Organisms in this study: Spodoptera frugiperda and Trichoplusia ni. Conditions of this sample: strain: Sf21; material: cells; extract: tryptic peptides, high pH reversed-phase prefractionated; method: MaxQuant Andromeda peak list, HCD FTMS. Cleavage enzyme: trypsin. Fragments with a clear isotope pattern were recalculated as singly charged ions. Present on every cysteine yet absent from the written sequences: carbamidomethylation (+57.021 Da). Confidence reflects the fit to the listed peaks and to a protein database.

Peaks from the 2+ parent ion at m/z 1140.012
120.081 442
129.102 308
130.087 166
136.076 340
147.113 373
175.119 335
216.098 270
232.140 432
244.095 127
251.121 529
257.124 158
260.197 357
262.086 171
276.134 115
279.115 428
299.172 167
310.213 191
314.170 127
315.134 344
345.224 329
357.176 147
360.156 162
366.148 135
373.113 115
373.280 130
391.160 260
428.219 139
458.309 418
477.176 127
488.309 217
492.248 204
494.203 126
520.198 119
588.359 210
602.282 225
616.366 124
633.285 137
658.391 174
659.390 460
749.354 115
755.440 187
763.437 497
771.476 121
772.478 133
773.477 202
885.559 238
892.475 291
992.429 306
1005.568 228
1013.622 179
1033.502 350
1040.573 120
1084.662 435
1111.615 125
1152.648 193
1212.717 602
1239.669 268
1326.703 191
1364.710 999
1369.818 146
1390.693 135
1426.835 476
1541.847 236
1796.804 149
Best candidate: MFSQM[Oxidation]NCPDFLEFQDILK
Posterior probability: 0.99
Other possibilities: n/a
Modifications: oxidation on M5; Theoretical neutral mass: 2278.0108 Da; Matched intensity: 39%; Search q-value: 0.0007; Species: Spodoptera frugiperda; Neutral mass: 2278.009 Da; Residues the ladder does not order: M1-F2, M5-C7, P8-F10
Assignments:
147.113 → y1 +K
260.197 → y2 +L
373.280 → y3 +I
488.309 → y4 +D
616.366 → y5 +Q
763.437 → y6 +F
892.475 → y7 +E
1005.568 → y8 +L
1364.710 → y11 +PDF
279.115 → b2 +MF
366.148 → b3 +S
494.203 → b4 +Q
129.102 → y1-H2O
130.087 → y1-NH3
477.176 → b4-NH3
251.121 → a2
357.176 → internal QDI
360.156 → internal PDF
391.160 → internal FQD
602.282 → internal PDFLE
749.354 → internal PDFLEF
120.081 → imm(F)